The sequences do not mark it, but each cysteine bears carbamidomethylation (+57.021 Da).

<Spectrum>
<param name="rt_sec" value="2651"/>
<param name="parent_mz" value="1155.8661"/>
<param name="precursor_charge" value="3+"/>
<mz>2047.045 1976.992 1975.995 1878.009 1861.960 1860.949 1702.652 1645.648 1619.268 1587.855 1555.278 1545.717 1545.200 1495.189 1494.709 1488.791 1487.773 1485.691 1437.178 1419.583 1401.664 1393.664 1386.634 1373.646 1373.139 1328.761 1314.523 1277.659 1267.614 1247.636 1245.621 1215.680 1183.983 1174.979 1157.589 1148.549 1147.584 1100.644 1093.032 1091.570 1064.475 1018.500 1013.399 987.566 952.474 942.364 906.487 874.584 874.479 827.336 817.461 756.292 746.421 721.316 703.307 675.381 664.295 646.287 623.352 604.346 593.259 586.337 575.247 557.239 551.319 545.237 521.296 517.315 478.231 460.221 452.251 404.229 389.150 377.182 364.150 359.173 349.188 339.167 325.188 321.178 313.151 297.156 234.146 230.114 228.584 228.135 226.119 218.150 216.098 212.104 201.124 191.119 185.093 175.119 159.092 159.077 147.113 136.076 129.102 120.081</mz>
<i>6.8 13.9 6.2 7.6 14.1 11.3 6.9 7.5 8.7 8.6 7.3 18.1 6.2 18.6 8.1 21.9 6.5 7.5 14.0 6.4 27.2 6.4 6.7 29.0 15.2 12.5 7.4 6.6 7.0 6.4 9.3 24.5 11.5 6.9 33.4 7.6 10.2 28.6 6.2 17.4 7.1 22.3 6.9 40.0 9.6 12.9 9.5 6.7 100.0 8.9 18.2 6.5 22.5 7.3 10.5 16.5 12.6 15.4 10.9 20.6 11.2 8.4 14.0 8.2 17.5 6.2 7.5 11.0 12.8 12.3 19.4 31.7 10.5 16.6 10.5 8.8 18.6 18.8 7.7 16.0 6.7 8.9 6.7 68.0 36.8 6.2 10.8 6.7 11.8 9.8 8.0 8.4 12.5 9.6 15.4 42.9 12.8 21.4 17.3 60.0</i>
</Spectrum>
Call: TGAFTDAGPDSDFHAN(deam)GTDVCLDLLGAAASLWAK
Est. probability: 0.90
Explained intensity: 63%; Cleavages seen: 25 of 33; From protein: RNA-binding protein MEX3D (MEX3D, Q86XN8); Precursor neutral mass: 3464.576 Da; Order not shown by the fragments: T1-G2, P9-H14, G17-D19
Ion assignments: {"120.081": "F immonium", "129.102": "y1-H2O", "147.113": "y1", "159.077": "b2", "159.092": "W immonium", "201.124": "y2-NH3", "212.104": "b3-H2O", "218.150": "y2", "226.119": "int(AGP)", "230.114": "b3", "349.188": "a4", "359.173": "b4-H2O", "364.150": "int(FTD)", "377.182": "b4", "389.150": "int(CLD)", "404.229": "y3", "460.221": "b5-H2O", "478.231": "b5", "517.315": "y4", "575.247": "b6-H2O", "586.337": "y5-H2O", "593.259": "b6", "604.346": "y5", "646.287": "b7-H2O", "664.295": "b7", "675.381": "y6", "703.307": "b8-H2O", "721.316": "b8", "746.421": "y7", "817.461": "y8", "874.479": "y9", "987.566": "y10", "1100.644": "y11", "1174.979": "b23-NH3^2", "1215.680": "y12", "1328.761": "y13", "1373.139": "y26^2", "1373.646": "y26^2+i", "1401.664": "y27^2", "1419.583": "b14", "1437.178": "y28^2", "1485.691": "y29-H2O^2", "1488.791": "y14", "1545.200": "y30^2", "1587.855": "y15", "1645.648": "b17-NH3", "1860.949": "y18", "1861.960": "y18+i", "1975.995": "y19", "1976.992": "y19+i"}

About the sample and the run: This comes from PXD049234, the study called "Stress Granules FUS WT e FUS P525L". Derived from Homo sapiens. Conditions of this sample: material: stress granule immunoprecipitate; genotype: FUS P525L; treatment: anti-GFP pull-down (GFP-G3BP1); stress: sodium arsenite 0.5 mM. The digest was prepared with trypsin. Acquired on Orbitrap Exploris 480 with HCD.